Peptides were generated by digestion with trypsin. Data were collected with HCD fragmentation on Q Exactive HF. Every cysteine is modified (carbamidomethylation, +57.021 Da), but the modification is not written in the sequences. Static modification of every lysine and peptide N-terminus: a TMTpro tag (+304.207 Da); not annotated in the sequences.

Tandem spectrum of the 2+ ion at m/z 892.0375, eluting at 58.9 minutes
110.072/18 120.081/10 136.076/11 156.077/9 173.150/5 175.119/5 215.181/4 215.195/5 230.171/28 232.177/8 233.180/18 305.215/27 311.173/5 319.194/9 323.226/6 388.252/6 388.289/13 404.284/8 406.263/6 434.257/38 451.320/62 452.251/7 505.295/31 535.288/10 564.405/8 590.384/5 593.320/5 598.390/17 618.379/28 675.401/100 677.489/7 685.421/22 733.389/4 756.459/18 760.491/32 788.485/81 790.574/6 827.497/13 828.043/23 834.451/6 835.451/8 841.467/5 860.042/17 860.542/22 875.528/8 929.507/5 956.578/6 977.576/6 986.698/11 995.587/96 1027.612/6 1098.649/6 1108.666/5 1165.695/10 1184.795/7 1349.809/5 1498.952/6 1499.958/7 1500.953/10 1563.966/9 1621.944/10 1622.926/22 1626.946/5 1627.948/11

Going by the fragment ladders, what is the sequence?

The precursor at m/z 892.0375, charge 2+, has a neutral mass of 1782.060 Da.

The y series is read from the C-terminus and starts from water plus a proton (19.018):
y1 451.320: +432.302 = K(+304.21)
y2 598.390: +147.070 = F
y3 685.421: +87.031 = S
y4 756.459: +71.038 = A
y5 827.497: +71.038 = A
y7 995.587: +168.090 = a mass that would fit A + P
y8 1108.666: +113.079 = L/I
y9 1165.695: +57.029 = G
y11 1349.809: +184.114 = a mass that would fit A + L/I
From the end of the y ladder to the whole peptide (MH+): 433.26 = E with the terminal +304.21

In the b series, reading runs from the N-terminus and begins at a proton (1.007):
b1 434.257: +433.250 = E with the terminal +304.21
b2 505.295: +71.038 = A
b3 618.379: +113.084 = L/I
b4 675.401: +57.022 = G
b5 788.485: +113.084 = L/I
b7 956.578: +168.093 = a mass that would fit A + P
b8 1027.612: +71.034 = A
b9 1098.649: +71.037 = A
From the last b ion to the whole peptide (MH+, less water): 666.41 = a gap of unknown composition

What the steps support is EALGL<gap 168.093>AASFK; they leave the rest open. Leu and Ile weigh the same, so both are written L.

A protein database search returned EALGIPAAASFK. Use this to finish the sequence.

168.093: PA, 168.090 by calculation
The whole peptide comes to 1782.054 Da, against 1782.060 measured.

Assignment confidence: 0.99
Assigned peaks: b4 = 675.40, y7 = 995.59, b5 = 788.49, y1 = 451.32, b1 = 434.26, a5 = 760.49, b2 = 505.30, b3 = 618.38, tag ion = 305.22, y3 = 685.42, y4 = 756.46, y2 = 598.39, y5 = 827.50, y9 = 1165.70, Imm-F = 120.08, b8 = 1027.61, a1 = 406.26, b7 = 956.58, y7-H2O = 977.58, b9 = 1098.65, a3 = 590.38, y11 = 1349.81, internal PAAA = 311.17, y8 = 1108.67